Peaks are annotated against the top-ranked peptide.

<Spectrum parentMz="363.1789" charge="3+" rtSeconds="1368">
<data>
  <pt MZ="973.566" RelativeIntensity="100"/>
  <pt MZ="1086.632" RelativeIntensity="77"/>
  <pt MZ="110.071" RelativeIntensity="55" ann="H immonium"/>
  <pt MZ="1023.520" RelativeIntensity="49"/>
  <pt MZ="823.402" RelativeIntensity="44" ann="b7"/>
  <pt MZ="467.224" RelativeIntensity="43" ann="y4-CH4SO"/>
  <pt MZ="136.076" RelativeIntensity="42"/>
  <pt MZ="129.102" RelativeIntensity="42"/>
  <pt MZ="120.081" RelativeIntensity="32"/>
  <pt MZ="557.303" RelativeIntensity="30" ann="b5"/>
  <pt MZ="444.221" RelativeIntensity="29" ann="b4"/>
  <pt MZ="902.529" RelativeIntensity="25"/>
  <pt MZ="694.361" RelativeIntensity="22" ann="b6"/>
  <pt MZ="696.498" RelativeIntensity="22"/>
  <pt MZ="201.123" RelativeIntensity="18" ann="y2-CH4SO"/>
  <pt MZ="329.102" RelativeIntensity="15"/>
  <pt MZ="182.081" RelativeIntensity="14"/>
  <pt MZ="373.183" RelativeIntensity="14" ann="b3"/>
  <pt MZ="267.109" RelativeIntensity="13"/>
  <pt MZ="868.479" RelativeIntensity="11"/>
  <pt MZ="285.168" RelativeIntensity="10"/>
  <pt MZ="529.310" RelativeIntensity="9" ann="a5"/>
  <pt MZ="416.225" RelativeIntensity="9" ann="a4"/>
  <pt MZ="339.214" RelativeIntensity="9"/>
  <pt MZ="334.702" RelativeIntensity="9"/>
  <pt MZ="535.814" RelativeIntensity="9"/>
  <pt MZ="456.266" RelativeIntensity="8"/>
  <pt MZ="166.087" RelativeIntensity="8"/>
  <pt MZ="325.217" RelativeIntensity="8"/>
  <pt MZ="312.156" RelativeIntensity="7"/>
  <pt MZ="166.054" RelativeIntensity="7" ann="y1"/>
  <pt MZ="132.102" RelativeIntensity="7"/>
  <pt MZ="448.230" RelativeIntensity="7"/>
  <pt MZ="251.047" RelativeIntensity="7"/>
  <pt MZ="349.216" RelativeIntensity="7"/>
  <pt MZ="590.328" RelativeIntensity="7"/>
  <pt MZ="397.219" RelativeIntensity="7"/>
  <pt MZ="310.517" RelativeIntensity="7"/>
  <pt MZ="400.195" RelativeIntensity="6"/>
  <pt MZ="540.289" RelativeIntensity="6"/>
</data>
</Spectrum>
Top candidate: DRTAIHEVM(+15.99)
ID confidence: secure, 99%
Modifications: oxidation on M9 | Mass error: +1.9 ppm | Cleavages seen: 6 of 8 | Observed mass: 1086.515 Da

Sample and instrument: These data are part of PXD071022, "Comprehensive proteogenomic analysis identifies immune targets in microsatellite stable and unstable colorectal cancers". Source organism: Homo sapiens. The sample: material: primary tumor tissue (colon); clinical group: colorectal adenocarcinoma; extract: HLA class I peptides (W6/32 immunoprecipitation). Protease: none. What were the spectra measured on? Orbitrap Ascend.